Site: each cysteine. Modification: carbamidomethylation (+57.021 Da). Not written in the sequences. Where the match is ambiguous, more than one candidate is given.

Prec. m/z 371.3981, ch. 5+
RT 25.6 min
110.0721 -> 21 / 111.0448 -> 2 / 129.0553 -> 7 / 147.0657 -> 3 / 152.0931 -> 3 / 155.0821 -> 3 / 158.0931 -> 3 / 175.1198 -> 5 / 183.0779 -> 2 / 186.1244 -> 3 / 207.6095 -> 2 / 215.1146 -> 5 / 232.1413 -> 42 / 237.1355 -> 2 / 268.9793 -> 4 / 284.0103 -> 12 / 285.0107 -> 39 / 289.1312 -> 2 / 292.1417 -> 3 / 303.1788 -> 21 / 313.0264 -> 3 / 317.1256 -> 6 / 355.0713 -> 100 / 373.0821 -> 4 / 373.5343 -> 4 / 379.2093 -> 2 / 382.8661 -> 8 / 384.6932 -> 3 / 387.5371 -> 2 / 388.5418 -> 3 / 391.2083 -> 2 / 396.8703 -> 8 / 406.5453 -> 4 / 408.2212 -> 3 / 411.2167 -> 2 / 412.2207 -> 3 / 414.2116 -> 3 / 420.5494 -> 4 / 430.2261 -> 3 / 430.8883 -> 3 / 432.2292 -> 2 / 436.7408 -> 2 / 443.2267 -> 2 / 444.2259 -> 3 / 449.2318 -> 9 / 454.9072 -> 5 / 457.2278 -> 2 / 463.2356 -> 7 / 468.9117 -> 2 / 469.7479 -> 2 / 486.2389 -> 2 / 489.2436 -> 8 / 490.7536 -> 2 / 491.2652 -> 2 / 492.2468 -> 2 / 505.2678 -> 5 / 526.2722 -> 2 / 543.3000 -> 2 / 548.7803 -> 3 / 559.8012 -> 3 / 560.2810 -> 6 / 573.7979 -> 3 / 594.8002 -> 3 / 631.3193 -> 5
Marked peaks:
175.1198 → y1 +R
232.1413 → y2 +G
303.1788 → y3 +A
152.0931 → y3++
489.2436 → y5 +GE
560.2810 → y6 +A
631.3193 → y7 +A
384.6932 → y8++ +H
505.2678 → y11++ +LGA
548.7803 → y12++ +S
379.2093 → b7++
543.3000 → b11++
408.2212 → b12+++ +H
158.0931 → y1-NH3
215.1146 → y2-NH3
414.2116 → y4-H2O
207.6095 → y4-H2O++
186.1244 → a2
110.0721 → Imm-H
Ranked matches:
- NVHVIGHSLGAHAAGEAGR: 99%
Modified residues: none
Chemical formula: C78H125N29O24
Calculated mass: 1851.9452 Da
Bonds covered: 9 of 18
Source protein: Pancreatic triacylglycerol lipase (PNLIP, P16233)
Residues: 162-180
Organism: Homo sapiens
Neutral mass: 1851.954 Da
Order not shown by the fragments: N1-H7, L9-A11, G15-E16

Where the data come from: Origin (species): Homo sapiens. The technique used to fragment the peptides was HCD.